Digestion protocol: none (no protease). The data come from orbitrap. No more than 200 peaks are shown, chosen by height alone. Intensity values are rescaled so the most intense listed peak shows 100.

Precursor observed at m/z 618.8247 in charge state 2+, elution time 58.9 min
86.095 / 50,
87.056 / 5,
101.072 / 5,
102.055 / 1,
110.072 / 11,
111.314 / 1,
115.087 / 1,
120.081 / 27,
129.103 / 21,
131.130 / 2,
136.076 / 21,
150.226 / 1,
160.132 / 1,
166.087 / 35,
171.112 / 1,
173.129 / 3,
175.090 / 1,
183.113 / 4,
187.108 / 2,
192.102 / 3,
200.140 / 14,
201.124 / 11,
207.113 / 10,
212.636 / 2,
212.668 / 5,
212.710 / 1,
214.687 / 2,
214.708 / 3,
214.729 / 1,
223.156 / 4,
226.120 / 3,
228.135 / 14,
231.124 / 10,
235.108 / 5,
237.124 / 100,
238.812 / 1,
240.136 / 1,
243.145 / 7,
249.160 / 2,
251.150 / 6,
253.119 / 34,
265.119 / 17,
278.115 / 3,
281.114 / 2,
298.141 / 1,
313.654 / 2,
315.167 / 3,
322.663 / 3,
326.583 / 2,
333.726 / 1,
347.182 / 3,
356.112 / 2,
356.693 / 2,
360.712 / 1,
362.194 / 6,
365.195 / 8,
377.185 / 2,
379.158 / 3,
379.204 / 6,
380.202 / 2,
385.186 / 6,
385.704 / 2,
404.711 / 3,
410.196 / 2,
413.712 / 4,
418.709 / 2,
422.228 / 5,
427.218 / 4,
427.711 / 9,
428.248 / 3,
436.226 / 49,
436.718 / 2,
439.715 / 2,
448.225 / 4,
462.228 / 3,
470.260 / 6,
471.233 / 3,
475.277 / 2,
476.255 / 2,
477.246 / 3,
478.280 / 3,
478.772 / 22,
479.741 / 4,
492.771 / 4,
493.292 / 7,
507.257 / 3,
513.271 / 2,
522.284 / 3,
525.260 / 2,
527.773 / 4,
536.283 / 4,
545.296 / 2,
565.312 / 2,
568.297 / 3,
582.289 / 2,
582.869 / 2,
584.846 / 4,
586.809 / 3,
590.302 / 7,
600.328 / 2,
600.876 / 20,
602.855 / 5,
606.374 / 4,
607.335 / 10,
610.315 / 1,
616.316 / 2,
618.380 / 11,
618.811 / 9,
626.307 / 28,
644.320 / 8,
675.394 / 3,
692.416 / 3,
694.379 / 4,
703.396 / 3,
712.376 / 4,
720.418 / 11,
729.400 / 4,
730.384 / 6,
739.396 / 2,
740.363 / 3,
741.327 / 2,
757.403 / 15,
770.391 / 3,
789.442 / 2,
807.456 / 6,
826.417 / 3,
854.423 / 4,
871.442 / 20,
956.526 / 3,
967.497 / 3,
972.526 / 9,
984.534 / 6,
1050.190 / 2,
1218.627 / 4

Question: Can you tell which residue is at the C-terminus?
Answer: That is phenylalanine (F).

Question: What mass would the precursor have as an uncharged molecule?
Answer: (m/z − 1.00728) × 2 = 1235.635 Da.

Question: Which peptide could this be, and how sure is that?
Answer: TYNKHINISF, probability 0.99

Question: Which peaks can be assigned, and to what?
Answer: 237.124: a2, 86.095: immonium L/I, 436.226: b7^2+, 166.087: y1, 253.119: y2, 626.307: b5-H2O, 120.081: immonium F, 136.076: immonium Y, 871.442: b7, 265.119: b2, 757.403: b6, 200.140: int(IN-CO), 228.135: int(IN), 110.072: immonium H, 201.124: int(IS), 427.711: b7-NH3^2+, 972.526: y8, 365.195: int(HIN), 644.320: b5, 493.292: int(NKHI), 243.145: int(NK), 984.534: b8, 251.150: int(HI), 379.204: b6^2+, 730.384: y6, 87.056: immonium N, 235.108: y2-H2O, 536.283: b9^2+, 854.423: b7-NH3, 527.773: b9-NH3^2+, 223.156: int(HI-CO), 183.113: int(IS-H2O), 712.376: y6-H2O, 492.771: b8^2+, 427.218: b7-H2O^2+, 462.228: y4-H2O, 428.248: int(INIS), 568.297: y9^2+, 478.280: int(HINI), 740.363: b6-NH3, 315.167: int(NIS), 507.257: b4, 173.129: int(IS-CO), 278.115: int(YN), 322.663: b5^2+, 379.158: b3, 967.497: b8-NH3, 356.693: y6-H2O^2+, 739.396: b6-H2O, 313.654: b5-H2O^2+, 380.202: int(NKH), 610.315: p-NH3^2+

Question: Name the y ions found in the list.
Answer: y1, y2, y6, y8 and y9.

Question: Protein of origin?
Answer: THAP domain-containing protein 2 (THAP2, Q9H0W7), residues 13 to 22.